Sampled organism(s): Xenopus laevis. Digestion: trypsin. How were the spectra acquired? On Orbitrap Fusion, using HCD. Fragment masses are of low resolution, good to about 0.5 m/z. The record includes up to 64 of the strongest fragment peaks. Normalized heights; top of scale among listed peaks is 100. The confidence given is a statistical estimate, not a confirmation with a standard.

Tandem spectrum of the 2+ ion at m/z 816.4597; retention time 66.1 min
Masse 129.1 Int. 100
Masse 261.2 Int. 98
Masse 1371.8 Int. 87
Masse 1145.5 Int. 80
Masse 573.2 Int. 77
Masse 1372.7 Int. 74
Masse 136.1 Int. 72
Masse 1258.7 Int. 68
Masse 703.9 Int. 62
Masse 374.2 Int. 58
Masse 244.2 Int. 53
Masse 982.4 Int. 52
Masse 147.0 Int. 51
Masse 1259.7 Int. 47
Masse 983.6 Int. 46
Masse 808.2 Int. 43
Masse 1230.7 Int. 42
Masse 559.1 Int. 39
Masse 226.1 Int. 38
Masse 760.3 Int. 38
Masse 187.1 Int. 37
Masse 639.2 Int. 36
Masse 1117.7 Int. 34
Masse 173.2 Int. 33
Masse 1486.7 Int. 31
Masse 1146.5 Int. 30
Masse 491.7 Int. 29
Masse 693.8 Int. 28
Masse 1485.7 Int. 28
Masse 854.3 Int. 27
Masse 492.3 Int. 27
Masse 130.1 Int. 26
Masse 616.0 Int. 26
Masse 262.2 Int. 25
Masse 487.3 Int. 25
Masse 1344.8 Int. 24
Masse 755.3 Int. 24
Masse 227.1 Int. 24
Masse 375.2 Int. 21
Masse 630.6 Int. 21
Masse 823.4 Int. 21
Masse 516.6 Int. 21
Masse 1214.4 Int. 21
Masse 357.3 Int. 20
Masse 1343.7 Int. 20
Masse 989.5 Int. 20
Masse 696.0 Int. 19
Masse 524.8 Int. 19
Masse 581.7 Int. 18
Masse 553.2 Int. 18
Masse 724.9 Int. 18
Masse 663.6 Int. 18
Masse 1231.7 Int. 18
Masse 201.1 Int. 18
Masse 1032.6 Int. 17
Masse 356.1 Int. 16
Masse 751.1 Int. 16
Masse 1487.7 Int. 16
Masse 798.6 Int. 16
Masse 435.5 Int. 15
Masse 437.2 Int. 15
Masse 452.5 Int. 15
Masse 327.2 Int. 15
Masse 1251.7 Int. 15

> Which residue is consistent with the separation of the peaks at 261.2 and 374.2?
Gap of 113.0 observed, consistent with residue mass 113.1 for leucine or isoleucine (L/I).

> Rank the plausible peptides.
- IGALDREVQYLLNK	0.99

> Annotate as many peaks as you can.
ion	m/z
y1-H2O	129.1
y2	261.2
b12	1371.8
b10	1145.5
b10^2	573.2
b12 isotope	1372.7
imm. Y	136.1
b11	1258.7
y3	374.2
b9	982.4
y1	147.0
b11 isotope	1259.7
y13^2 or y6-H2O	760.3
y10^2	639.2
b13 isotope	1486.7
b10 isotope	1146.5
b9^2	491.7
b13	1485.7
b8	854.3
y4	487.3
b7	755.3
a12	1343.7
y8-NH3	989.5
y11^2	696.0
y3-H2O	356.1
a4	327.2

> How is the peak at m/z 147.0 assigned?
m/z 147.0 is labelled y1, which refers to the last residue (K), charge 1+.

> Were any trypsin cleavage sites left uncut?
Missed cleavage count: 1; located after R6.